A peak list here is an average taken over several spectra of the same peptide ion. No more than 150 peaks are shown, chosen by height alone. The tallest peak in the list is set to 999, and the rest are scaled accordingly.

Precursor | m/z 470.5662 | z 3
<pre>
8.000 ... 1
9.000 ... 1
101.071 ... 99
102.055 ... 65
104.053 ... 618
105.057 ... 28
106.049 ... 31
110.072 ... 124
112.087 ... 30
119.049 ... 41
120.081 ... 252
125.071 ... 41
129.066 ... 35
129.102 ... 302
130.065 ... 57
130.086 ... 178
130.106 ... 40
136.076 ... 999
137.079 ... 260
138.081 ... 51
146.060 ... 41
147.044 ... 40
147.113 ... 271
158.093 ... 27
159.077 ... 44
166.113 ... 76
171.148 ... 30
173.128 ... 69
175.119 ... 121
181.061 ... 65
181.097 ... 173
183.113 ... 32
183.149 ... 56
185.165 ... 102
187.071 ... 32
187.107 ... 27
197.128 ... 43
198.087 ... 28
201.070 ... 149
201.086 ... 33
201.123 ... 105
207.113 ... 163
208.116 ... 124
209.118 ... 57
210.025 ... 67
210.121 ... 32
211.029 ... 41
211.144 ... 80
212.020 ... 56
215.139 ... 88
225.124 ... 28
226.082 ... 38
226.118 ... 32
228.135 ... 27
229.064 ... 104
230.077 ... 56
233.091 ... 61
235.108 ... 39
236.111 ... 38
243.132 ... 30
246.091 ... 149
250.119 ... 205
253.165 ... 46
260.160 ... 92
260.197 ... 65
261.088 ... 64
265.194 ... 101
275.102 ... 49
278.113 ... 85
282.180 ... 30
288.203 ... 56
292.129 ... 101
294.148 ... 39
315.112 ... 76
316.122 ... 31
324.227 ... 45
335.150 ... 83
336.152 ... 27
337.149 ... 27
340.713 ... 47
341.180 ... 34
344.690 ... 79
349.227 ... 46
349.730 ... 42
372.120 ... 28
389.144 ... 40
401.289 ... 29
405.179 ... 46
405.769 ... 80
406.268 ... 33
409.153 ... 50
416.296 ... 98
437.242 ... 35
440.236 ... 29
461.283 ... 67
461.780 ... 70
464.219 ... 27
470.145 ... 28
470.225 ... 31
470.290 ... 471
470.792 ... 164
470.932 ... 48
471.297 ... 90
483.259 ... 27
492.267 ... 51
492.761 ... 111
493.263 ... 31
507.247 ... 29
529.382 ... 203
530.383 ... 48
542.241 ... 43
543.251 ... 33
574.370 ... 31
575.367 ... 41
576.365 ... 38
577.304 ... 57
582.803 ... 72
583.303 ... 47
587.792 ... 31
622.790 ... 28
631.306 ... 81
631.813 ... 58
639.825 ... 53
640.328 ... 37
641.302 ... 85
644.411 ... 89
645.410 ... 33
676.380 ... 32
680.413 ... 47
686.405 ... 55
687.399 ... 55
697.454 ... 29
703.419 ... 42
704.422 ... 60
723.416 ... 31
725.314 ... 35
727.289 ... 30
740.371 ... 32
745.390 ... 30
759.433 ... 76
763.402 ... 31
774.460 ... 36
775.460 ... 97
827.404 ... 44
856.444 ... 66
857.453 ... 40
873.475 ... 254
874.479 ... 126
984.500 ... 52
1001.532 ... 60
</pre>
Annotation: 147.11: y1, 260.20: y2, 416.30: y3, 529.38: y4, 265.19: y4^2, 644.41: y5, 759.43: y6, 873.48: y7, 437.24: y7^2, 1001.53: y8, 582.80: y9^2, 639.83: y10^2, 246.09: b2, 409.15: b3, 129.10: y1-H2O, 130.09: y1-NH3, 856.44: y7-NH3, 984.50: y8-NH3, 492.27: y8-H2O^2, 492.76: y8-NH3^2, 631.31: y10-NH3^2, 229.06: b2-NH3, 230.08: internal ND, 250.12: internal NY-CO, 278.11: internal NY, 292.13: internal YQ, 101.07: Imm-Q, 104.05: Imm-M, 112.09: Imm-R-NH3, 136.08: Imm-Y, 105.06: Imm-M+i, 130.11: y1-H2O+i, 137.08: Imm-Y+i, 138.08: Imm-Y+2i, 493.26: y8-NH3^2+i, 530.38: y4+i, 583.30: y9^2+i, 631.81: y10-NH3^2+i, 640.33: y10^2+i, 645.41: y5+i, 857.45: y7-NH3+i, 874.48: y7+i
ID: MNYQNDDLRIK
Estimated confidence: 99%
Runners-up: none
Modified residues: none; Intensity explained: 47%; Protein match: Phospho-2-dehydro-3-deoxyheptonate aldolase, Phe-sensitive (aroG, P0AB91); Protein positions: 1-11; Organism: Escherichia coli

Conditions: Sample source (organism): Escherichia coli. Fragment ions were generated by HCD.